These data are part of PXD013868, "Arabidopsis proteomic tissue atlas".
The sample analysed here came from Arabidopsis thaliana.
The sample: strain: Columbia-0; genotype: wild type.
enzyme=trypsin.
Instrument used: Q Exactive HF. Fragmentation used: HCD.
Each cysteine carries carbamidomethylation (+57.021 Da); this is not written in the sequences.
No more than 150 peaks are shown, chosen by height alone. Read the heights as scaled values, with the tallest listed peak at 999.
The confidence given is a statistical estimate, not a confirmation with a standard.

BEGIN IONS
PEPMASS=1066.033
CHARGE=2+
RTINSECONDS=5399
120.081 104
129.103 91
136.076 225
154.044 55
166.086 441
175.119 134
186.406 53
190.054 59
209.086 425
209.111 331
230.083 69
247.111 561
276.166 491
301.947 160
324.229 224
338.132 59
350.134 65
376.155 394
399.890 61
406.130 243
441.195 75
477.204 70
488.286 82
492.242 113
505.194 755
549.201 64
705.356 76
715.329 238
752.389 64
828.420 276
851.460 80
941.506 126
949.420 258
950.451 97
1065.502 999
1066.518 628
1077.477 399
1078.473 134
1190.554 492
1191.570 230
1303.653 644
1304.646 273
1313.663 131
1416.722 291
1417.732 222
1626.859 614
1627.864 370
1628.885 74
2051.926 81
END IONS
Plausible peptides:
1) VM[Oxidation]EEPIILLQDENVTDTR: 0.99
Modifications: oxidation on M2
Intensity explained: 61%
Protein match: (thale cress) hypothetical protein (AXX17_At5g30760, A0A178UJI8)
Residues: 253-270
Protein's organism: Arabidopsis thaliana
Observed mass: 2130.051 Da
Order not fixed by the main ion series: V1-M2, P5-I6, D11-E12, N13-V14, T15-D16
What each peak is:
175.119 y1
247.111 b2
276.166 y2
324.229 internal PII
376.155 b3
406.130 internal M[Oxidation]EE
441.195 b4-CH4SO
477.204 a4
492.242 y4
505.194 b4
705.356 y6
715.329 b6
828.420 b7
941.506 b8
949.420 y8
1077.477 y9
1078.473 y9 isotope
1190.554 y10
1303.653 y11
1304.646 y11 isotope
1416.722 y12
1417.732 y12 isotope
1626.859 y14
1627.864 y14 isotope